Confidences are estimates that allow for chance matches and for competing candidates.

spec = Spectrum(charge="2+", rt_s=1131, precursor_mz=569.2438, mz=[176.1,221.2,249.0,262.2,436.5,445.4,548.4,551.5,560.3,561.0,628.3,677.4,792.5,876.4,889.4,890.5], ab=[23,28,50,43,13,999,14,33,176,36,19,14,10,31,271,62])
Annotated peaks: 262.2: y2 +SR, 889.4: y8, 445.4: y8^2+, 249.0: b2 +FT, 876.4: b8, 221.2: a2, 560.3: precursor-H2O^2+, 890.5: y8 isotope
Suggested sequence: FTPDENGDSR
Posterior probability: 99%
Mods: none
Mass error: -0.3 ppm
Explained intensity: 91%
Bond coverage: 2 of 9
Residues whose order the peaks leave open: F1-T2, P3-D8, S9-R10

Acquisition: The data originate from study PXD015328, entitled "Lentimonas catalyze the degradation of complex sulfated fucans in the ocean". Conditions of this sample: organism: Lentimonas sp; material: cells; extract: soluble proteins, in-gel tryptic digest. Peptides were generated by digestion with trypsin. The measurements used LTQ Orbitrap as the mass spectrometer and CID for fragmentation. MS2 resolution: low (0.5 m/z tolerance).